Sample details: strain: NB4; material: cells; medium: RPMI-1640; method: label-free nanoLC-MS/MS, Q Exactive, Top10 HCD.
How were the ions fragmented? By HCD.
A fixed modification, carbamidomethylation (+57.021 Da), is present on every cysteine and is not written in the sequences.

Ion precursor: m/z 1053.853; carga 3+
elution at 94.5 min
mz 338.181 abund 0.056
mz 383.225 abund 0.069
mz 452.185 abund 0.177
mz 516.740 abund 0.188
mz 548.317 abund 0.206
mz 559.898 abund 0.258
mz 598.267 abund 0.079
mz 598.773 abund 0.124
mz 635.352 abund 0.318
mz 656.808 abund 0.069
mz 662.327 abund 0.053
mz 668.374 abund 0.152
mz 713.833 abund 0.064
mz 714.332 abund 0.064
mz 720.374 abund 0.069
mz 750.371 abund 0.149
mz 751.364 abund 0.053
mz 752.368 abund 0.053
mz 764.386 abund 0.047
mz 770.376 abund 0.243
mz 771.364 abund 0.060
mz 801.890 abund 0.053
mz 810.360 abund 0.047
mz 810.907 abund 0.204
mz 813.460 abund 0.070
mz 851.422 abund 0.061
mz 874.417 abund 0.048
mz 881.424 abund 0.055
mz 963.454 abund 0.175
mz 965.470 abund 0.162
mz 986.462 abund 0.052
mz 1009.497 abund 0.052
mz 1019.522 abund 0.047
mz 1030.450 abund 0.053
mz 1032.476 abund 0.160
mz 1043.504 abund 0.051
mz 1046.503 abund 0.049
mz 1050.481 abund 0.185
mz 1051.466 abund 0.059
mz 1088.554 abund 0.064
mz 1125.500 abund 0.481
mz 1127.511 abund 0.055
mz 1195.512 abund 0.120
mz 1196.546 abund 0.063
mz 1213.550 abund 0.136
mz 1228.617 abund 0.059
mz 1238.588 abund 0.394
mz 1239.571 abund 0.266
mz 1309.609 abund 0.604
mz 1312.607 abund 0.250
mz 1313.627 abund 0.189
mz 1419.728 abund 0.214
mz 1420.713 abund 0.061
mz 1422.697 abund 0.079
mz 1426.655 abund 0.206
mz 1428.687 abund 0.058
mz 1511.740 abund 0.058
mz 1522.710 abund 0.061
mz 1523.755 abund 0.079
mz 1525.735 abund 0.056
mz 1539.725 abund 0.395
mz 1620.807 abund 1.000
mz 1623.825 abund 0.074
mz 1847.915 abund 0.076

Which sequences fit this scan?
ADHQPLTEASYVNLPTIALCNTDSPLRY [firm]

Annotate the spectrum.
338.181 = y2; 548.317 = y4; 635.352 = y5; 750.371 = y6; 851.422 = y7; 965.470 = y8; 1125.500 = y9; 1238.588 = y10; 1309.609 = y11; 1422.697 = y12; 1523.755 = y13; 1620.807 = y14; 810.907 = y14++; 1847.915 = y16; 452.185 = b4; 662.327 = b6; 963.454 = b9; 1050.481 = b10; 1213.550 = b11; 1312.607 = b12; 656.808 = b12++; 1426.655 = b13; 713.833 = b13++; 1539.725 = b14; 770.376 = b14++; 801.890 = y14-H2O++; 874.417 = b8-H2O; 1032.476 = b10-H2O; 516.740 = b10-H2O++; 598.267 = b11-H2O++; 598.773 = b11-NH3++; 1522.710 = b14-NH3; 1009.497 = b19-NH3++; 1511.740 = a14; 383.225 = PTIA internal; 714.332 = b13++ isotope

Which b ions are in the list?
b4, b6, b9, b10, b11, b12, b13 and b14.

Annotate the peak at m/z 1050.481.
Peak m/z 1050.481 -> b10: the first 10 residues (ADHQPLTEAS), charge 1+.